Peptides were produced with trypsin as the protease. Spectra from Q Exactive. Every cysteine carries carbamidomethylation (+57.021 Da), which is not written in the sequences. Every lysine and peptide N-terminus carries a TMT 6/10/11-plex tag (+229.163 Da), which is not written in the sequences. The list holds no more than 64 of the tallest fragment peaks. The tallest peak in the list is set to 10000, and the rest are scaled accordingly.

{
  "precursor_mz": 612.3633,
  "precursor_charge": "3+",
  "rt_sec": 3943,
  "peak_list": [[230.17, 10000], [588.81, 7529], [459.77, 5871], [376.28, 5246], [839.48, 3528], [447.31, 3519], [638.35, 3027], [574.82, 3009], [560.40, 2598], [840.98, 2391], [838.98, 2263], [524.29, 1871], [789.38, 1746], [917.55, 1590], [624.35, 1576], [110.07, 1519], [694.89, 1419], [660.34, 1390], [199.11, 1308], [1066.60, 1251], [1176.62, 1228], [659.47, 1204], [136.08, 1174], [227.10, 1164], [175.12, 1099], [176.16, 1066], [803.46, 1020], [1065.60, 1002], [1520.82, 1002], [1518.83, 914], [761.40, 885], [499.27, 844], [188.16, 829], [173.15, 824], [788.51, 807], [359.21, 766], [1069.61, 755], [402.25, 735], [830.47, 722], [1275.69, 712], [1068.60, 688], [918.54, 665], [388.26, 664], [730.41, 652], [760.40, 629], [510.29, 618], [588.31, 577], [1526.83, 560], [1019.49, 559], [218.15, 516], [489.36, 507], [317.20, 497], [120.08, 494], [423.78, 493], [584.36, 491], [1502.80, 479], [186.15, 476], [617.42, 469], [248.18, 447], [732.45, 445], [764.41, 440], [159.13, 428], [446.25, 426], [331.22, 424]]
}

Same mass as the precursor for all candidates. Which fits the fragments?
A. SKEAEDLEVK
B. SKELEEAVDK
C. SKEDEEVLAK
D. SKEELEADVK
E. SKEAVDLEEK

(C)
The b and y ion matches total 4 for A, 4 for B, 17 for C, 4 for D and 4 for E.

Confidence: 0.98
Peak labels: y1 at 376.28, y2 at 447.31, y3 at 560.40, y4 at 659.47, y5 at 788.51, y6 at 917.55, b1 at 317.20, b3(2+) at 402.25, b4 at 918.54, b4(2+) at 459.77, b5(2+) at 524.29, b6 at 1176.62, b6(2+) at 588.81, b7 at 1275.69, b7(2+) at 638.35, b8(2+) at 694.89, b9(2+) at 730.41, whole tag at 230.17